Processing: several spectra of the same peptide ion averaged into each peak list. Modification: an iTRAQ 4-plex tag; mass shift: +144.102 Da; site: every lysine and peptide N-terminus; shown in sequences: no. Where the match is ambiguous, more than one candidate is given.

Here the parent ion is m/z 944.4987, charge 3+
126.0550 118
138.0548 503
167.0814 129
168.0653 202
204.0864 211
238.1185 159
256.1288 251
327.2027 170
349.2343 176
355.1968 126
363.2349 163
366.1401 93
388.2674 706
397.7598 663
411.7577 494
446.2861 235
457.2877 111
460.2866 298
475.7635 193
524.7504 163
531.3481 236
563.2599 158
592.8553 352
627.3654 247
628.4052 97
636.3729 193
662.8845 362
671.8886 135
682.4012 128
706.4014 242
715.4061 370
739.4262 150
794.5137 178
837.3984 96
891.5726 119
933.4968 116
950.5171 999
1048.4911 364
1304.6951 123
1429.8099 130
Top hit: NKPPPPPPASASPSAVPNGPQS(ph)PK, probability 0.99
Chemical formula: C115[13C]9H200N32[15N]3O38P | Order taken from the database: N1-K2, P7-A9, P13-V16, P17-N18, G19-S22, P23-K24
Fragment assignments: int. PAS-18 = 238.1185; int. PAS = 256.1288; int. PSAV = 355.1968; b4^2 = 363.2349; y2 = 388.2674; b5^2 = 411.7577; y3-98 = 457.2877; b6^2 = 460.2866; y8-98^2 = 475.7635; y8^2 = 524.7504; b2 = 531.3481; b9^2 = 592.8553; b10-18^2 = 627.3654; b3 = 628.4052; b10^2 = 636.3729; b11-18^2 = 662.8845; b11^2 = 671.8886; y5-98 = 682.4012; b12-18^2 = 706.4014; b12^2 = 715.4061; y6-98 = 739.4262; y6 = 837.3984; y8-98 = 950.5171; y8 = 1048.4911; y12-98 = 1304.6951; b12 = 1429.8099

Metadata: The sample is from Mus musculus. The peptide ions were fragmented by HCD.